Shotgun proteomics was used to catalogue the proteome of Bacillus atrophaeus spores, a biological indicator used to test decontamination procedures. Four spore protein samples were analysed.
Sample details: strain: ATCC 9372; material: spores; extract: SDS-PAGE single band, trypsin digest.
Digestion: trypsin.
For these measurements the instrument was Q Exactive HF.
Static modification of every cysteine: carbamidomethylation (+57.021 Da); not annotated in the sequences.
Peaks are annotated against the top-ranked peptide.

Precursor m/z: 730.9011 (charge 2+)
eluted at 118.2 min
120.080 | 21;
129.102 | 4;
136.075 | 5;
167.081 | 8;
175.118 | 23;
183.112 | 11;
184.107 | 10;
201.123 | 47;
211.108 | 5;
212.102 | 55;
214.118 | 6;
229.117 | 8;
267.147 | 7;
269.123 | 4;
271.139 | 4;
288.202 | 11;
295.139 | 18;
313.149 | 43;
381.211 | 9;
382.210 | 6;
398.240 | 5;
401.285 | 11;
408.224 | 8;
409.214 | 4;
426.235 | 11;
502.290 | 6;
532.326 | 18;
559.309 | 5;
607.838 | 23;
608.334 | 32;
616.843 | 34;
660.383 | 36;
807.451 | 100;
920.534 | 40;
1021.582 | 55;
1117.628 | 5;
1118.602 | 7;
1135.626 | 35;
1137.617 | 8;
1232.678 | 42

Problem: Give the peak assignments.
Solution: 175.118 is y1, 288.202 is y2, 401.285 is y3, 532.326 is y4, 660.383 is y5, 807.451 is y6, 920.534 is y7, 1021.582 is y8, 1135.626 is y9, 1232.678 is y10, 616.843 is y10²⁺, 229.117 is b2, 502.290 is y8-H2O²⁺, 1118.602 is y9-NH3, 559.309 is y9-H2O²⁺, 607.838 is y10-H2O²⁺, 608.334 is y10-NH3²⁺, 211.108 is b2-H2O, 201.123 is a2, 184.107 is int PN-CO, 212.102 is int PN, 295.139 is int PNT-H2O, 313.149 is int PNT, 426.235 is int PNTL, 120.080 is imm. F

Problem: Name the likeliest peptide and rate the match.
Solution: EVPNTLFQMLLR (firm)

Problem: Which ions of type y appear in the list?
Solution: y1, y2, y3, y4, y5, y6, y7, y8, y9 and y10.

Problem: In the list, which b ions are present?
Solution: b2.

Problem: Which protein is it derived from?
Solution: Pyruvate carboxylase (BATR1942_05205, A0ABM5LVT0), residues 605 to 616.

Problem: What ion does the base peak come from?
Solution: That peak, m/z 807.451, is y6: the last 6 residues (FQMLLR), charge 1+.